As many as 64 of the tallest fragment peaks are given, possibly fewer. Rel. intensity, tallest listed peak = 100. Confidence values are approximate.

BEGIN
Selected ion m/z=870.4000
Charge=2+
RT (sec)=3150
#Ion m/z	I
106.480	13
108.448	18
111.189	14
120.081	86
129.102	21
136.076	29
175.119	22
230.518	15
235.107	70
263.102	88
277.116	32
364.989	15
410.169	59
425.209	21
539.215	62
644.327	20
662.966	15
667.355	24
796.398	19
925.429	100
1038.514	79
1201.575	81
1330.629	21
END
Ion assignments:
175.119 → y1 +R
425.209 → y3 +YS
667.355 → y5 +NK
796.398 → y6 +E
925.429 → y7 +E
1038.514 → y8 +I
1201.575 → y9 +Y
1330.629 → y10 +E
263.102 → b2 +(ac)-GY
410.169 → b3 +F
539.215 → b4 +E
235.107 → a2
277.116 → internal-FE
120.081 → F immonium
136.076 → Y immonium
Matches:
* (ac)-GYFEYIEENKYSR (0.90)
Modified residues: acetylation on the N-terminus
Formula: C80H110N18O26
Monoisotopic mass: 1738.7839 Da
Precursor error: +0.9 ppm
Protein's organism: Homo sapiens

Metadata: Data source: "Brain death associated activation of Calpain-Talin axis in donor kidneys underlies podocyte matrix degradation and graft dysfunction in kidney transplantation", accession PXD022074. Origin (species): Homo sapiens. Conditions of this sample: run type: fraction series; material: kidney cortex biopsy, pooled; fraction: gel slice 07. The sample was digested using trypsin. The spectra were recorded on Q Exactive HF.